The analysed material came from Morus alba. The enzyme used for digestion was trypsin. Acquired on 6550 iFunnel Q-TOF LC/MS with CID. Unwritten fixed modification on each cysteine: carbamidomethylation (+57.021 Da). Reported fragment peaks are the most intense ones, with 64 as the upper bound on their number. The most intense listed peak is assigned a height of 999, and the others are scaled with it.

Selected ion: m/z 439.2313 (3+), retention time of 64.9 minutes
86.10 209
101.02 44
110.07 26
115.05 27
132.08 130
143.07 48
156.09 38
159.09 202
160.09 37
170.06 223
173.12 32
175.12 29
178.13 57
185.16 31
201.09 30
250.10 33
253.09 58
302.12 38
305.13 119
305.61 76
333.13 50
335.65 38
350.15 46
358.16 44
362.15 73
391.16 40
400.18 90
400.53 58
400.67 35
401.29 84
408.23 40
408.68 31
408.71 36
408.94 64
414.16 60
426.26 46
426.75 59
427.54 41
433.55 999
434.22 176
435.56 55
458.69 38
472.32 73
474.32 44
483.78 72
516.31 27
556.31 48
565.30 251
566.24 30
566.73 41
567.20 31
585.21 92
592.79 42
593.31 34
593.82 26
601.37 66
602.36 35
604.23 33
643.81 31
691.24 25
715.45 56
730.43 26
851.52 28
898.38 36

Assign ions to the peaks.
{"y1 +R": 175.12, "y3 +LL": 401.29, "y4 +A": 472.32, "y5 +E": 601.37, "y7 +HI": 851.52, "y7(2+)": 426.26, "y8(2+) +N[Deamidated]": 483.78, "y9(2+) +Y": 565.30, "b2 +WY": 350.15, "b5(2+) +N[Deamidated]HI": 358.16, "y9-H2O(2+)": 556.31, "b4-NH3": 585.21, "b7-NH3": 898.38, "precursor-NH3(3+)": 433.55, "int EA": 201.09, "imm. L/I": 86.10, "imm. W": 159.09}

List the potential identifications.
WYN[Deamidated]HIEALLR
ID confidence: 0.98

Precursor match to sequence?
We calculate m/z 439.2313, so the error is 0.0 ppm.